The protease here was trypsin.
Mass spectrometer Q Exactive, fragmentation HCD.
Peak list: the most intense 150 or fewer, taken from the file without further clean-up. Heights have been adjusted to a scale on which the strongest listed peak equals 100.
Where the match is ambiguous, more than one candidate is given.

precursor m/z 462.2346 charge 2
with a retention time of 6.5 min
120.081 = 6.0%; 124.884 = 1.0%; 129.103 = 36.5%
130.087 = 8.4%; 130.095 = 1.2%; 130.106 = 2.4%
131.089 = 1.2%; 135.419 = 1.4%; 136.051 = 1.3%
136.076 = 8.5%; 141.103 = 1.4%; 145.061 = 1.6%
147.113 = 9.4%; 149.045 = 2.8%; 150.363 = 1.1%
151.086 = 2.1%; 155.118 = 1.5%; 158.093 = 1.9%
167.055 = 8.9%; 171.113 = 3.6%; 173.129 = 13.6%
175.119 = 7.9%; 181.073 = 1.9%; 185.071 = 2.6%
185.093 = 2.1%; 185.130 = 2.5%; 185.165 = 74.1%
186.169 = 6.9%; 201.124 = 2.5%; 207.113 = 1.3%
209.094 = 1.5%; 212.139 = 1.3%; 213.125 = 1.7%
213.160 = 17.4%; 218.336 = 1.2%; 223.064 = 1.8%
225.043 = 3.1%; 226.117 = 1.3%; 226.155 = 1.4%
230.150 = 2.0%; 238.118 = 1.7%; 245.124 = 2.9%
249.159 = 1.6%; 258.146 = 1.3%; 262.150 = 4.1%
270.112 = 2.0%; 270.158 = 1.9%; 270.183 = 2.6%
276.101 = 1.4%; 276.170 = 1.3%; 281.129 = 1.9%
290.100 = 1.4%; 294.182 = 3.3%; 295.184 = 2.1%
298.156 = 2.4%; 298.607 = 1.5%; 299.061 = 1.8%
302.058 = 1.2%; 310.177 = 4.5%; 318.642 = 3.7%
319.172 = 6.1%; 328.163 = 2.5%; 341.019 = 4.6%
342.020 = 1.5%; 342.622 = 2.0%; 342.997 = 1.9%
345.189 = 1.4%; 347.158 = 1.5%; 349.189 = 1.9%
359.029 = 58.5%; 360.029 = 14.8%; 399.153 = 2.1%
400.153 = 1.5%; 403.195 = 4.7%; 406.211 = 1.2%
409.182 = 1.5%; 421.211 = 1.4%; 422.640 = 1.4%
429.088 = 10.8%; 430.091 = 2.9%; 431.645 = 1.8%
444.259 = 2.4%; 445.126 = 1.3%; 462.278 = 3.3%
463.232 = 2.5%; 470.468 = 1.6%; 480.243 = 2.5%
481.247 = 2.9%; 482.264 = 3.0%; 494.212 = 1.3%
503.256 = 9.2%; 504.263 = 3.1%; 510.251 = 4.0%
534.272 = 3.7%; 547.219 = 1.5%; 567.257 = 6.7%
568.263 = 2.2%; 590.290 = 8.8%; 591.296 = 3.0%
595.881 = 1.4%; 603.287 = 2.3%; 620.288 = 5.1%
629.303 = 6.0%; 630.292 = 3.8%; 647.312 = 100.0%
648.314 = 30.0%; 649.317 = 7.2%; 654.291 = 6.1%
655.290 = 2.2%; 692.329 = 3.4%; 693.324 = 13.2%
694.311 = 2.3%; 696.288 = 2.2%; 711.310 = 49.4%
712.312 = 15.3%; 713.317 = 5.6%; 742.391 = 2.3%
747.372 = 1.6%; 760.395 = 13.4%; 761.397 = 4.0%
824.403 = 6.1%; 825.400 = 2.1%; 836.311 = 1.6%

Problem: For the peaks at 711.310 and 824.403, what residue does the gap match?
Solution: Gap: 113.093 | Match: leucine or isoleucine (L/I) | Residue mass: 113.084

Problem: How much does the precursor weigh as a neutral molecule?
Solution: First m/z − 1.00728, then × 2: 922.455 Da.

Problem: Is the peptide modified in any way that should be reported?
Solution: Yes. To report: oxidation on M7.

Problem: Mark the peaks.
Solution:
mz,ion
175.119,y1
262.150,y2
409.182,y3
567.257,y5
654.291,y6
711.310,y7
824.403,y8
213.160,b2
270.183,b3
158.093,y1-NH3
245.124,y2-NH3
345.189,y3-CH4SO
503.256,y5-CH4SO
590.290,y6-CH4SO
318.642,y6-H2O^2
647.312,y7-CH4SO
347.158,y7-H2O^2
760.395,y8-CH4SO
185.165,a2
258.146,internal LGS
186.169,a2 isotope
504.263,y5-CH4SO isotope
568.263,y5 isotope
591.296,y6-CH4SO isotope
648.314,y7-CH4SO isotope
649.317,y7-CH4SO 2nd isotope
655.290,y6 isotope
712.312,y7 isotope
713.317,y7 2nd isotope
761.397,y8-CH4SO isotope
825.400,y8 isotope

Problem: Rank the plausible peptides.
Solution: {"VLGSGTM[Oxidation]SR": "firm, 99%"}

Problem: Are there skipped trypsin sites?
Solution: None.

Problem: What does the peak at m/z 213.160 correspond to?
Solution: m/z 213.160 is assigned as b2, that is, the first 2 residues (VL), charge 1+.